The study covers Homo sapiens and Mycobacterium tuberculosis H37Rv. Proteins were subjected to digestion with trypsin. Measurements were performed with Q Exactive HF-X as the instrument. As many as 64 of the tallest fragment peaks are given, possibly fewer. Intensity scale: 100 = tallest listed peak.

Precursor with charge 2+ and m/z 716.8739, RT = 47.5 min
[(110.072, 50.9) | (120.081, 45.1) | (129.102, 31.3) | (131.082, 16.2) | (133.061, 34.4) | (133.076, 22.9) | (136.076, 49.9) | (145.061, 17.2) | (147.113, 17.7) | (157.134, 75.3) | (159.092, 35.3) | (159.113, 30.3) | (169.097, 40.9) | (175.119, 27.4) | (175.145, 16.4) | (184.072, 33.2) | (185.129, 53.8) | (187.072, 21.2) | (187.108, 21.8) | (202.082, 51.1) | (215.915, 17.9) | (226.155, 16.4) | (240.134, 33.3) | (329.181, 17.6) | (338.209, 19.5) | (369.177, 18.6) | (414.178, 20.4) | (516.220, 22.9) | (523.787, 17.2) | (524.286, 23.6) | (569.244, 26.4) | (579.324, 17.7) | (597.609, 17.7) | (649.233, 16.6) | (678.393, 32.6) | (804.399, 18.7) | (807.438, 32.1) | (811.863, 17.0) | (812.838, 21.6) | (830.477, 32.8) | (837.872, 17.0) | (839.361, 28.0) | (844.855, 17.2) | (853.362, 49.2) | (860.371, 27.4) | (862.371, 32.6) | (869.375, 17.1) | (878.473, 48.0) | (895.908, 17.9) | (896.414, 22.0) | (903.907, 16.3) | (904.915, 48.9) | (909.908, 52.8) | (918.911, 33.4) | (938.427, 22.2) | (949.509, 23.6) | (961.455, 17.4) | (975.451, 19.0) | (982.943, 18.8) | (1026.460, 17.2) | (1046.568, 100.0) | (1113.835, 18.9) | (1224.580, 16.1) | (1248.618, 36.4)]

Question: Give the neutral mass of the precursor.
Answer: Neutral mass = 2 × (m/z − 1.00728) = 1431.733 Da.

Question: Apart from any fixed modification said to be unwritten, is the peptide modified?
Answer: The answer is no.

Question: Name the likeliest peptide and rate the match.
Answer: ALSDPAAEVAVYAR
Reliability: 99%

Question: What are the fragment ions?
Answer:
ion	m/z
y1	175.119
y5	579.324
y6	678.393
y7	807.438
y8	878.473
y9	949.509
y10	1046.568
y10^2	523.787
y12	1248.618
b2	185.129
b4-18	369.177
a2	157.134
int(PAA)	240.134
Y immonium	136.076

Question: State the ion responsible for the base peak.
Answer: The ion observed at m/z 1046.568 is y10. It represents the last 10 residues (PAAEVAVYAR), charge 1+.

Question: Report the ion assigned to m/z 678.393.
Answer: Peak at m/z 678.393, assigned y6: the last 6 residues (VAVYAR), charge 1+.

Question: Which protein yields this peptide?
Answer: ESX-5 secretion-associated protein EspG5 (espG5, O53943, Mycobacterium tuberculosis), residues 215 to 228.